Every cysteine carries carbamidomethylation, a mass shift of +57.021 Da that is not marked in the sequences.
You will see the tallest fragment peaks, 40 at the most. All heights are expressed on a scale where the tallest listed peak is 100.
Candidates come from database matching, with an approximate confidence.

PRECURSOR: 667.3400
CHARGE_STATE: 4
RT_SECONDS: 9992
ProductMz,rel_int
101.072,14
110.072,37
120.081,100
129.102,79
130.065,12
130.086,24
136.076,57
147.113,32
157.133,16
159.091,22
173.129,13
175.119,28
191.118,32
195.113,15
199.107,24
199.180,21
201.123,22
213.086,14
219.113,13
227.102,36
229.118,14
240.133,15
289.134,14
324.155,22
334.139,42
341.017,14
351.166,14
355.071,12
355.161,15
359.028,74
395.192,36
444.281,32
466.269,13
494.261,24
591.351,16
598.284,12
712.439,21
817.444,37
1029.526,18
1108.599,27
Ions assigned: 147.113 y1, 444.281 y4, 591.351 y5, 817.444 y7, 1029.526 y9, 219.113 b2, 334.139 b3, 129.102 y1-18, 130.086 y1-17, 191.118 a2, 324.155 internal PPE, 355.161 internal PEQ, 395.192 internal PPEA, 494.261 internal PPEAV, 598.284 internal PEQKD, 101.072 Imm-Q, 120.081 Imm-F
Call: AFDLVPPEAVPEQKDPDPEFPTVK with an M+1 precursor 90%
Chemical formula: C123H185N27O39 | Theoretical neutral mass: 2664.3323 Da | Share of listed intensity explained: 51% | Bond coverage: 7 of 23 | Precursor neutral mass: 2665.331 Da (M+1 peak)

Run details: The analysed material came from Homo sapiens. Systematic proteome study of the inflammatory response of primary human endothelial cells and fibroblasts stimulated with interleukin 1-beta, with cells fractionated into secreted, cytoplasmic and nuclear proteins. This dataset holds the cytoplasmic fraction of stimulated umbilical vein endothelial cells only; unstimulated controls are in a separate dataset. Recorded for this sample: strain: HUVEC (primary human umbilical vein endothelial cells); material: endothelial cells; treatment: interleukin 1-beta; extract: cytoplasmic fraction; method: Q Exactive, data-dependent acquisition, label-free. The digest was prepared with trypsin. Frag. method: HCD.